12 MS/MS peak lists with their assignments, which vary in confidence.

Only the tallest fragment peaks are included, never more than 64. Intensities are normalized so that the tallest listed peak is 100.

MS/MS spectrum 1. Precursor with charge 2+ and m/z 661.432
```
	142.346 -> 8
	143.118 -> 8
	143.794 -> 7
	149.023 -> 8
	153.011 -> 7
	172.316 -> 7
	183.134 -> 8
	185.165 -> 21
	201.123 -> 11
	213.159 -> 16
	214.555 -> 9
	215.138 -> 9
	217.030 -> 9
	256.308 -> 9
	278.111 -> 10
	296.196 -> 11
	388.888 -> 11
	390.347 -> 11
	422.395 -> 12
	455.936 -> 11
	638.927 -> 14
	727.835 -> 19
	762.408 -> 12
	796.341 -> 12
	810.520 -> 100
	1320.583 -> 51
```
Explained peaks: a2 (185.165); b2 (213.159); y7 (810.520)
Likeliest peptide: VLVTVPLAILQR (confidence 60%)

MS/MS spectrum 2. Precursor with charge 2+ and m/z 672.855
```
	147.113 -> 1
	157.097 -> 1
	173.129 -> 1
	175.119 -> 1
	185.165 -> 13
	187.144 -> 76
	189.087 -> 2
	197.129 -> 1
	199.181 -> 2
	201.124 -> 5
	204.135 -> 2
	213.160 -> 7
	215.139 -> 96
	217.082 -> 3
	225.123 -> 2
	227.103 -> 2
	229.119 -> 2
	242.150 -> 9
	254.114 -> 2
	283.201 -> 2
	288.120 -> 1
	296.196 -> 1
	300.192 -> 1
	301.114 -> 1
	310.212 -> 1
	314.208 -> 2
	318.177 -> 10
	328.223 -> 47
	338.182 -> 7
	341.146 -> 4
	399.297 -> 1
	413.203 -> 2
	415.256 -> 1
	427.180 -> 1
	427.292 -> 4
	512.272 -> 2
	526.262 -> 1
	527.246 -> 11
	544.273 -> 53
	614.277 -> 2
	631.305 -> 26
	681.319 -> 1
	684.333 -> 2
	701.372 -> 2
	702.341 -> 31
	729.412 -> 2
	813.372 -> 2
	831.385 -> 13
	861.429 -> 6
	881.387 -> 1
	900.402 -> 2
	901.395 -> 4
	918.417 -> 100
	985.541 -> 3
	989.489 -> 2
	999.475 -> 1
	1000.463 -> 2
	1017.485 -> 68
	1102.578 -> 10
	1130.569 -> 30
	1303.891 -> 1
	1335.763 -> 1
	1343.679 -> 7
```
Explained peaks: y1 (147.113); IV-CO internal (185.165); a2 (187.144); SE-CO internal (189.087); b2-H2O (197.129); y2 (204.135); IV internal (213.160); b2 (215.139); SE internal (217.082); PE internal (227.103); SEA internal (288.120); IVS internal (300.192); ENG internal (301.114); b3-H2O (310.212); y3 (318.177); b3 (328.223); PEN internal (341.146); a4 (399.297); b4 (427.292); y5-H2O (526.262); y5-NH3 (527.246); y5 (544.273); y6-NH3 (614.277); y6 (631.305); y7-H2O (684.333); y7 (702.341); y8-H2O (813.372); y8 (831.385); y9-H2O (900.402); y9-NH3 (901.395); y9 (918.417); y10-H2O (999.475); y10-NH3 (1000.463); y10 (1017.485); y11 (1130.569)
Likeliest peptide: TLIVSEASPENGK (confidence 99%)
Share of listed intensity explained: 89%

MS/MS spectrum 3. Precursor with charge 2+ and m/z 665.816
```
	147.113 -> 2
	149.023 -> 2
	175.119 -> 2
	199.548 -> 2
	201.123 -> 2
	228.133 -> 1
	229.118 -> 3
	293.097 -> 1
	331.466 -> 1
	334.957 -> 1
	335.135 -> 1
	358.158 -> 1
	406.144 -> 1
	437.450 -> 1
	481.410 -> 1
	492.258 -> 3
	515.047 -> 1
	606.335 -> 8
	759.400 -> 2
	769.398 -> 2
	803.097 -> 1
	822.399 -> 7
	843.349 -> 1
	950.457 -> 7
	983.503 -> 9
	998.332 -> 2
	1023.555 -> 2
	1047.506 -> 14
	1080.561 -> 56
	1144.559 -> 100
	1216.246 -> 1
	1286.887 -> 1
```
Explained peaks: y1 (175.119); y7 (822.399); y8 (950.457); y9-CH4SO (983.503); y9 (1047.506); y10-CH4SO (1080.561); y10 (1144.559)
Likeliest peptide: ADPPQAM(+15.99)NALMR (confidence 60%); or ADPPQAMNALM(+15.99)R (confidence 30%)

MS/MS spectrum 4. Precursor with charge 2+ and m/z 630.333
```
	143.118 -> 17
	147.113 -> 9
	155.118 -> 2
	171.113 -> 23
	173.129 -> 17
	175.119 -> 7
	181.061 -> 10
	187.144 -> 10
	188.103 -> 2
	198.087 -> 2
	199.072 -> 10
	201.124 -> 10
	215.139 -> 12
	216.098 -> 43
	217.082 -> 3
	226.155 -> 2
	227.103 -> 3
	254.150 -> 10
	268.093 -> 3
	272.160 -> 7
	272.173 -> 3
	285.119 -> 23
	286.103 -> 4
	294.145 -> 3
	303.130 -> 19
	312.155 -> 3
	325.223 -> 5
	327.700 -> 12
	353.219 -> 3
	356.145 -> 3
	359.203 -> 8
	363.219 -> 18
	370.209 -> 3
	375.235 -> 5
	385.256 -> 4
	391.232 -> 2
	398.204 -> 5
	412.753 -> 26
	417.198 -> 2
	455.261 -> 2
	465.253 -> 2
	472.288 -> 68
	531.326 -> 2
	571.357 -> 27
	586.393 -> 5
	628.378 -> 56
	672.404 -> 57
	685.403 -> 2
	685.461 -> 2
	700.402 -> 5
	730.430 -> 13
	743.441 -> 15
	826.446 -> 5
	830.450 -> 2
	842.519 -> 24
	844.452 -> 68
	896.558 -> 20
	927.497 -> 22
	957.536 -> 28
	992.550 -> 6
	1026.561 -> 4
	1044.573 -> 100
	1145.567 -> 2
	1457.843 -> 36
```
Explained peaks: SI-CO internal (173.129); y1 (175.119); a2 (188.103); b2-H2O (198.087); b2-NH3 (199.072); SI internal (201.124); b2 (216.098); DT internal (217.082); PGV internal (254.150); b3-H2O (285.119); b3-NH3 (286.103); b3 (303.130); y3 (375.235); b4-H2O (398.204); SIDT internal (417.198); y5 (531.326); y6 (628.378); y8-H2O (826.446); y8 (844.452); y9 (957.536); y10-H2O (1026.561); y10 (1044.573)
Likeliest peptide: SQSIDTPGVISR (confidence 99%)
Share of listed intensity explained: 46%

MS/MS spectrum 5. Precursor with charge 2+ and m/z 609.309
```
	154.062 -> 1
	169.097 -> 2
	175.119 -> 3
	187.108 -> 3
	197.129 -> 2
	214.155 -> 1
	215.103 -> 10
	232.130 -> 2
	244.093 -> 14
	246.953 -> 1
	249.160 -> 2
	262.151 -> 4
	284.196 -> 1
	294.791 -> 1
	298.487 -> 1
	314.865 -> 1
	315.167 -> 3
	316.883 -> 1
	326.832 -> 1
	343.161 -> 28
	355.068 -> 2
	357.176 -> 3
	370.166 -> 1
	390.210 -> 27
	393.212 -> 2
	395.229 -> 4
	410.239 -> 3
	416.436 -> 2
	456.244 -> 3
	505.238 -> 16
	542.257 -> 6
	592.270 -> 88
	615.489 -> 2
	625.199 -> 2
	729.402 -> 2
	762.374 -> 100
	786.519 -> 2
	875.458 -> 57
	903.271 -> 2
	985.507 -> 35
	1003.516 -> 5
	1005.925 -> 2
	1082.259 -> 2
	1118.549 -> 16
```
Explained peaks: y1 (175.119); QD internal (244.093); a3 (315.167); b3 (343.161); b4 (456.244); y7 (762.374); y8 (875.458)
Likeliest peptide: NLDLSQDSGLR (confidence 90%)
Share of listed intensity explained: 45%

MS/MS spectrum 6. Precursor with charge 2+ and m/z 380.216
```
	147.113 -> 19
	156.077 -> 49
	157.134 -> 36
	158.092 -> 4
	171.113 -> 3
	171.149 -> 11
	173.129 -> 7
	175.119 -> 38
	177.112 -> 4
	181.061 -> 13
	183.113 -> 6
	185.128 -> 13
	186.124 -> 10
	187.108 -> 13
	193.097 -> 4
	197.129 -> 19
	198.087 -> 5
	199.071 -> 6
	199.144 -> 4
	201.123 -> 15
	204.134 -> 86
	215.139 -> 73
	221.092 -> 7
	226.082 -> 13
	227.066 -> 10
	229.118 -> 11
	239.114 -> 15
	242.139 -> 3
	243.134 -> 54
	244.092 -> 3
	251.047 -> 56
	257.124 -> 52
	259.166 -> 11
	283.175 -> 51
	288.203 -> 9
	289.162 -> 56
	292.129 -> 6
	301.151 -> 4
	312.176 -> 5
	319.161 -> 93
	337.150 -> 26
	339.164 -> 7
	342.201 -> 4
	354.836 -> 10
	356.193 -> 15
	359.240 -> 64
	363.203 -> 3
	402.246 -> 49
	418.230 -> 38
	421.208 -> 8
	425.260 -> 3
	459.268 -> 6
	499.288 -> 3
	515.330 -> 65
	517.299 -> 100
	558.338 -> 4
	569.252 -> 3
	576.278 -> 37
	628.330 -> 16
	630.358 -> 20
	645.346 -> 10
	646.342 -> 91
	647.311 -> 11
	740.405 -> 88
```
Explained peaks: y1 (147.113); y2-H2O (186.124); y2-NH3 (187.108); y2 (204.134); a2 (215.139); b2 (243.134); y3-H2O (301.151); y3 (319.161); b3 (342.201); y4 (418.230); y5-H2O (499.288); y5 (517.299); y6-H2O (628.330); y6 (646.342)
Likeliest peptide: IEVVDGK (confidence 99%)
Share of listed intensity explained: 38%

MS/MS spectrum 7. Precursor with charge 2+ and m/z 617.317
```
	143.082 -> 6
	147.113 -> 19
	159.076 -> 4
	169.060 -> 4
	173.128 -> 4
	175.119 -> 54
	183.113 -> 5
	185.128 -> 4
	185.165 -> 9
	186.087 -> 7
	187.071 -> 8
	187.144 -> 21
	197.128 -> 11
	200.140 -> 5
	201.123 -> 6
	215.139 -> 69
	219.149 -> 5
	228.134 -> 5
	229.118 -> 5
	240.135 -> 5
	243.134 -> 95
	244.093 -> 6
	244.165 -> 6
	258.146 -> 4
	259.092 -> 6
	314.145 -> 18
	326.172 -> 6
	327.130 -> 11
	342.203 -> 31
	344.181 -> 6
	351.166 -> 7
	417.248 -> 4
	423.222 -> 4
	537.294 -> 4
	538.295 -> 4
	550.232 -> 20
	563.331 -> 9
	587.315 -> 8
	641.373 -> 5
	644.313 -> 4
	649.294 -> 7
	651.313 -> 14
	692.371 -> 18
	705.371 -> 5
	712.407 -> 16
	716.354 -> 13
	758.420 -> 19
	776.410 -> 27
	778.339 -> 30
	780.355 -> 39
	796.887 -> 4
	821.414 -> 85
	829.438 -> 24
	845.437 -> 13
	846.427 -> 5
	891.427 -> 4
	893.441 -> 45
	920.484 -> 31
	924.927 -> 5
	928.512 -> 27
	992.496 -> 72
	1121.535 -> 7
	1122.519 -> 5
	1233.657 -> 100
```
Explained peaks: b2-NH3 (169.060); y1 (175.119); b2 (186.087); b3 (314.145); y4 (563.331); y5 (692.371); y6 (821.414); y7 (920.484)
Likeliest peptide: ANQVEEFLQR (confidence 99%)
Share of listed intensity explained: 20%

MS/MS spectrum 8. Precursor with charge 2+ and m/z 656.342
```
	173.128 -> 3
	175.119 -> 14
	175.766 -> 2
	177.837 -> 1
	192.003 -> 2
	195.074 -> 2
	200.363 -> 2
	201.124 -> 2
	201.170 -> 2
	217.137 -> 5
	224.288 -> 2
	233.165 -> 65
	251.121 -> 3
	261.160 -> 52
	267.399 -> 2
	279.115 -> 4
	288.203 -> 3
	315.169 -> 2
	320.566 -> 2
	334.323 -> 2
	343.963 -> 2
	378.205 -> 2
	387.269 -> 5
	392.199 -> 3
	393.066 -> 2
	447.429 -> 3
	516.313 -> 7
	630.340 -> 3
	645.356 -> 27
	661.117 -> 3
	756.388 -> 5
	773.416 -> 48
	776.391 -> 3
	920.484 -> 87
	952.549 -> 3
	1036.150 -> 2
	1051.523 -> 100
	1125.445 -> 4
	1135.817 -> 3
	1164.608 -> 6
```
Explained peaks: y1 (175.119); a2 (233.165); MF-CO internal (251.121); b2 (261.160); MF internal (279.115); y2 (288.203); y6-H2O^2 (378.205); y3 (387.269); b3 (392.199); y4 (516.313); y5 (645.356); y6-NH3 (756.388); y6 (773.416); y7 (920.484); y8 (1051.523); y9 (1164.608)
Likeliest peptide: FLMFQEEVLR (confidence 99%)
Share of listed intensity explained: 89%

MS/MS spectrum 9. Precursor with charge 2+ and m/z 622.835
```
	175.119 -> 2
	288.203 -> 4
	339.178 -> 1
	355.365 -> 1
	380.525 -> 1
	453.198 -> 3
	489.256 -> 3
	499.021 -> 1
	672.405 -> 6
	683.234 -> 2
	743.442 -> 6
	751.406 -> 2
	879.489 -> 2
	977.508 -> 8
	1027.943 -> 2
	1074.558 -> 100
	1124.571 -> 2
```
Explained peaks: y1 (175.119); PPEE internal (453.198); y9^2 (489.256); y7 (751.406); y9 (977.508); y10 (1074.558)
Likeliest peptide: GIPPEEPGVPPR (confidence 90%)
Share of listed intensity explained: 81%

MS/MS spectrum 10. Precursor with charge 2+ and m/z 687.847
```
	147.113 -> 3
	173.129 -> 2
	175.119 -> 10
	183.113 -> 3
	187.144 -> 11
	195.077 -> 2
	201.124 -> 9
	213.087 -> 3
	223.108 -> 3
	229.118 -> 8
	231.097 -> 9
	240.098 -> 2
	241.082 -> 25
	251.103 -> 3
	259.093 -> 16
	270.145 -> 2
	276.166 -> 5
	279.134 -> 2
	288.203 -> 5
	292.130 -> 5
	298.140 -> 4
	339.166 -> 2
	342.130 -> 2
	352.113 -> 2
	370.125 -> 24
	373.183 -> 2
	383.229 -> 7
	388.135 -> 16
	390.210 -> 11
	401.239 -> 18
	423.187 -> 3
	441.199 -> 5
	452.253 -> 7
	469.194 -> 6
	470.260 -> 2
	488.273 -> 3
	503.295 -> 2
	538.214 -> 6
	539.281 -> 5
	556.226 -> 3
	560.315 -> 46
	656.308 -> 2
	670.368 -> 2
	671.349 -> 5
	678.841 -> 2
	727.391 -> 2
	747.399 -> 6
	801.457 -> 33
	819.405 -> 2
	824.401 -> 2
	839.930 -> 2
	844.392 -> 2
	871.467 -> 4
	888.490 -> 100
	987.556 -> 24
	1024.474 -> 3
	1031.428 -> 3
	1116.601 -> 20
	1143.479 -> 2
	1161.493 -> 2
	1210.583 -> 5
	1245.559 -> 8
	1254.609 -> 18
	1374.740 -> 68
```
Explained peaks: SL-CO internal (173.129); y1 (175.119); SL-H2O internal (183.113); SL internal (201.124); EV internal (229.118); a2 (231.097); b2-H2O (241.082); b2 (259.093); y2 (276.166); b3-H2O (370.125); y3-NH3 (373.183); b3 (388.135); y3 (390.210); b4-H2O (469.194); y4 (503.295); b5-H2O (556.226); y5 (560.315); y6-H2O (670.368); y6-NH3 (671.349); p-H2O^2 (678.841); y7 (801.457); y8-NH3 (871.467); y8 (888.490); y9 (987.556); y10 (1116.601)
Likeliest peptide: EEEVSLQGINTR (confidence 99%)
Share of listed intensity explained: 62%

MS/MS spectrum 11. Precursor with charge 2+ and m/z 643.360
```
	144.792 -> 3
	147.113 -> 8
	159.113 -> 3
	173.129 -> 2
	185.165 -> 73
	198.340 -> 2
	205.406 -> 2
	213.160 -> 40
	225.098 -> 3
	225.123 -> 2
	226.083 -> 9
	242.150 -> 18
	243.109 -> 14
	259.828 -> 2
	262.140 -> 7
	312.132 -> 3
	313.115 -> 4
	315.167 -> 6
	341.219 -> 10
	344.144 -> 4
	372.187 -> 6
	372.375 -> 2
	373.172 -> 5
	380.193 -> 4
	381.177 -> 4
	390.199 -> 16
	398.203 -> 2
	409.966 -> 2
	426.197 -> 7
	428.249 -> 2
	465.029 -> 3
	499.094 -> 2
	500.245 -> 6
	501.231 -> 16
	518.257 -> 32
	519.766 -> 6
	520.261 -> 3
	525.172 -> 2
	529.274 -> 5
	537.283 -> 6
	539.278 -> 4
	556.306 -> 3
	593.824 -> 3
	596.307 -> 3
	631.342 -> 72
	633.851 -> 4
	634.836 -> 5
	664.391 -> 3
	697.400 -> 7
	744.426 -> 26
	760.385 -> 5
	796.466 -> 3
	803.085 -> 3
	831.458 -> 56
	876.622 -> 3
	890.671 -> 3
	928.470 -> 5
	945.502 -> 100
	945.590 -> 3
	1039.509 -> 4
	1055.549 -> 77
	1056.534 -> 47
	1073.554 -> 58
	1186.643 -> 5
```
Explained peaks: y1 (147.113); a2 (185.165); b2 (213.160); LQ internal (242.150); QN internal (243.109); y2 (262.140); NSI internal (315.167); b3 (341.219); y3-H2O (372.187); y3-NH3 (373.172); y3 (390.199); NSIL internal (428.249); y4-H2O (500.245); y4-NH3 (501.231); y4 (518.257); y9^2 (537.283); y10^2 (593.824); y5 (631.342); y6 (744.426); y7 (831.458); y8-NH3 (928.470); y8 (945.502); y9-H2O (1055.549); y9-NH3 (1056.534); y9 (1073.554); y10 (1186.643)
Likeliest peptide: VLQNSILQQDK (confidence 99%)
Share of listed intensity explained: 84%

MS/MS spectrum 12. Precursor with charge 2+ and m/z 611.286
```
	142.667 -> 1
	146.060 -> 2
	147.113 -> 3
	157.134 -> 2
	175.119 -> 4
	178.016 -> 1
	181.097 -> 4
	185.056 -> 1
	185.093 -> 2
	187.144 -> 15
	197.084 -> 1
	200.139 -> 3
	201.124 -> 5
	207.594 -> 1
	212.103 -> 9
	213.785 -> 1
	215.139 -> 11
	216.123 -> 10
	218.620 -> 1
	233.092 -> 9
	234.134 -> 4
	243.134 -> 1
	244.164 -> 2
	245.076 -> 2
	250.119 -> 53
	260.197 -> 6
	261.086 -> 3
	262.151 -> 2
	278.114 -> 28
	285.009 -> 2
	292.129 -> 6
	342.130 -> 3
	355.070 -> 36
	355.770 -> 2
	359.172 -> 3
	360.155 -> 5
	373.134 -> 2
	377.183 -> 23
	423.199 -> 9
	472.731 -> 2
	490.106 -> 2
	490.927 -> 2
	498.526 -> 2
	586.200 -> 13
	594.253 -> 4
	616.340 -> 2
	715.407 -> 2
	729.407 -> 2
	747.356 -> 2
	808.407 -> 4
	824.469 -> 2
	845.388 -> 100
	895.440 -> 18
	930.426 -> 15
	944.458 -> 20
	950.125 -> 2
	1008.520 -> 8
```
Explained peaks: y1 (147.113); ED internal (245.076); a2 (250.119); y2 (260.197); b2-NH3 (261.086); b2 (278.114); PED internal (342.130); b3-H2O (359.172); b3-NH3 (360.155); b3 (377.183); y7^2 (423.199); y8^2 (472.731); PEDED internal (586.200); y7 (845.388); y8 (944.458)
Likeliest peptide: NYVPEDEDLK (confidence 90%)
Share of listed intensity explained: 56%

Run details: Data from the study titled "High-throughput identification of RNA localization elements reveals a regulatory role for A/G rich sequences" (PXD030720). The sample derives from Mus musculus. The proteins had been digested by trypsin. The mass spectrometer was Q Exactive HF. Fragments with a clear isotope pattern were recalculated as singly charged ions.